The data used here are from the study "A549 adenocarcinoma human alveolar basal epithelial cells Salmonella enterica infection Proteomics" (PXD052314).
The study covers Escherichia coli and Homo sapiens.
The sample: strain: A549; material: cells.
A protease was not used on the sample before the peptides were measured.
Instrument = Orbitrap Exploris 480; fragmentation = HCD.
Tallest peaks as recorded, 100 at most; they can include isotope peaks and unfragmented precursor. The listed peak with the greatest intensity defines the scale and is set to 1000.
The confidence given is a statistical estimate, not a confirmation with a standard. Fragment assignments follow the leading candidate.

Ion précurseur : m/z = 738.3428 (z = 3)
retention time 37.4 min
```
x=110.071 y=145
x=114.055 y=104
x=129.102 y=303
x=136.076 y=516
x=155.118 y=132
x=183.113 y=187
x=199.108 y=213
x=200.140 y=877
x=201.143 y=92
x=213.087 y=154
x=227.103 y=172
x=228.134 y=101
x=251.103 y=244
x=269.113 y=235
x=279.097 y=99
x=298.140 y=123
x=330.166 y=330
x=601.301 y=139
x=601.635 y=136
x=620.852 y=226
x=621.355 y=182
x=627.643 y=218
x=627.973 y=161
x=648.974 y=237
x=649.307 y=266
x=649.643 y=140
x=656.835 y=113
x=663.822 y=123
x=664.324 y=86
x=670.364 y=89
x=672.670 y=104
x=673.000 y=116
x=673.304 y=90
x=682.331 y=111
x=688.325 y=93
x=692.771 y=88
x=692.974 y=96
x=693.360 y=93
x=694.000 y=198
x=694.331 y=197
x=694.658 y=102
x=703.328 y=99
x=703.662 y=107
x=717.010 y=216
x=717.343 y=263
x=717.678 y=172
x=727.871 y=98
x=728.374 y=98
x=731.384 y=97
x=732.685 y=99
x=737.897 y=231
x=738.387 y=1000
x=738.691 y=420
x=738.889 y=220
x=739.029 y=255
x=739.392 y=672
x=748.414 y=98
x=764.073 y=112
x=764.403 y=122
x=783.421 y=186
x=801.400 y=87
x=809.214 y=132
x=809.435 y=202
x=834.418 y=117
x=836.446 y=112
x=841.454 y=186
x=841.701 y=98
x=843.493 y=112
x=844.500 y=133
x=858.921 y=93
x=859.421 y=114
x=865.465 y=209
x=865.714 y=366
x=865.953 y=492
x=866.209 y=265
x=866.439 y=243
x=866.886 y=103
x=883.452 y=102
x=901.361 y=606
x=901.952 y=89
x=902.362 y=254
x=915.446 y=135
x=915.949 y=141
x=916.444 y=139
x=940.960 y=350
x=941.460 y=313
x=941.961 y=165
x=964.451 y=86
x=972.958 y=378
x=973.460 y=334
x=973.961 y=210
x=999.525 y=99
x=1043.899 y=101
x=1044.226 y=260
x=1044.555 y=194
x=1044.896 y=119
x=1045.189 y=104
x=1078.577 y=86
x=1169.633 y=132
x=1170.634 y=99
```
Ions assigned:
y2 269.11
y11(2+) 656.84
y17(2+) 964.45
b1 114.06
b9 901.36
b13(2+) 663.82
b14(2+) 727.87
b17(2+) 915.45
b18(2+) 972.96
y2-H2O 251.10
p-CH4SO(3+) 717.01
immonium Y 136.08
b13(2+) isotope 664.32
p-CH4SO(3+) isotope 717.34
p-CH4SO(3+) 2nd isotope 717.68
b14(2+) isotope 728.37
b9 isotope 902.36
b17(2+) isotope 915.95
b17(2+) 2nd isotope 916.44
b18(2+) isotope 973.46
b18(2+) 2nd isotope 973.96
Top hit: (+42.01)-ADGGSERADGRIVKM(+15.99)EVDYS
Confidence in the match: 0.90
Calculated monoisotopic mass: 2212.0066 Da; Share of listed intensity explained: 23%; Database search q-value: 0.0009; Protein match: 26S proteasome non-ATPase regulatory subunit 12 (PSMD12, O00232); Position in protein: 2-21; Observed mass: 2212.007 Da; Order taken from the database: D2-G3, G4-D9, G10-V13, M15-V17, Y19-S20